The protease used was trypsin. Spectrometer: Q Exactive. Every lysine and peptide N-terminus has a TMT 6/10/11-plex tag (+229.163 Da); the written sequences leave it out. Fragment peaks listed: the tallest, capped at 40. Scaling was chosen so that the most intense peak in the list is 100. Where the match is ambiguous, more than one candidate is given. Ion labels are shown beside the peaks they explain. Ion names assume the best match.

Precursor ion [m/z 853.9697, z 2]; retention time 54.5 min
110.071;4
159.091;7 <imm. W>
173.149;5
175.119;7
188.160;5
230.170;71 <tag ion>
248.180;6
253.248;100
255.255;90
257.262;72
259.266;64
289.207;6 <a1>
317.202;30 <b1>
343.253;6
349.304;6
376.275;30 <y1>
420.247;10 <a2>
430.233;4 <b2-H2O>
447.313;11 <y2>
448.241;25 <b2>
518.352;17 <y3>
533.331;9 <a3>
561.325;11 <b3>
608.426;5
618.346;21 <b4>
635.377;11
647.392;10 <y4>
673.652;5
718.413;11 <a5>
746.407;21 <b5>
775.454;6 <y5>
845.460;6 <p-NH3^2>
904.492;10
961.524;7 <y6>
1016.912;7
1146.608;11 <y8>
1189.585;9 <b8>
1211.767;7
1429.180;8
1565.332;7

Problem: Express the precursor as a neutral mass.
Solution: The m/z less the proton mass (1.00728), all multiplied by 2, is 1705.925 Da.

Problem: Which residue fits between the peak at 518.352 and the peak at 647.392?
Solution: The peaks are 129.040 apart, matching glutamate (E) with residue mass 129.043.

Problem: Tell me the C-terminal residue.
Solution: K, that is, lysine.

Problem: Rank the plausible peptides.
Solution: SMLGQWQEAAK
Estimated confidence: 99%

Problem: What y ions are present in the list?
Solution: y1, y2, y3, y4, y5, y6 and y8.

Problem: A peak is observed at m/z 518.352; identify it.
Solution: The ion observed at m/z 518.352 is y3. It represents the last 3 residues (AAK), charge 1+.